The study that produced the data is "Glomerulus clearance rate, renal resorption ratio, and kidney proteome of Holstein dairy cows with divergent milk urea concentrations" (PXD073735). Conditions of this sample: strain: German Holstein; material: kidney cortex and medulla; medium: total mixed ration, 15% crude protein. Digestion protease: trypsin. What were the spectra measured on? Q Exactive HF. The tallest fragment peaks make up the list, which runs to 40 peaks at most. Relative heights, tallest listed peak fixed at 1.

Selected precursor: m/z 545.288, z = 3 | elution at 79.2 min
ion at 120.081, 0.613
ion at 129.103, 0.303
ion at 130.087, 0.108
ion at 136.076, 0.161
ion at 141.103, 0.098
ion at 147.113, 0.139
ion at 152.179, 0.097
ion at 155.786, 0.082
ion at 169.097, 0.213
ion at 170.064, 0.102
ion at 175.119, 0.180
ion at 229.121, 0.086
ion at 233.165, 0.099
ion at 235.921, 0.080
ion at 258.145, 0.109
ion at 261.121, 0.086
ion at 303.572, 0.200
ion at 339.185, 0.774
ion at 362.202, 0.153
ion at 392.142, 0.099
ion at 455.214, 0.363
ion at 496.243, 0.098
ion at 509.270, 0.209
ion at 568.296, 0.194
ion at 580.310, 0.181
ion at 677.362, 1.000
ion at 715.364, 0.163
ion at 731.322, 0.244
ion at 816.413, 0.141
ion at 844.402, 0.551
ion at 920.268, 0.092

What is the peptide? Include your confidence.
#1 IPELDFEIPAFSQK (99%)

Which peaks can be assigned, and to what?
  120.081 imm. F
  129.103 y(1)-H2O
  130.087 y(1)-NH3
  141.103 internal-PA-CO
  147.113 y(1)
  169.097 internal-PA
  258.145 y(2)-NH3
  339.185 y(6)²⁺
  362.202 y(3)
  392.142 internal-DFE
  455.214 internal-PELD
  509.270 y(4)
  568.296 b(5)
  580.310 y(5)
  677.362 y(6)
  715.364 b(6)
  731.322 internal-PELDFE
  816.413 a(7)
  844.402 b(7)

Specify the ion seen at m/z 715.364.
The signal at m/z 715.364 is annotated b(6): the first 6 residues (IPELDF), charge 1+.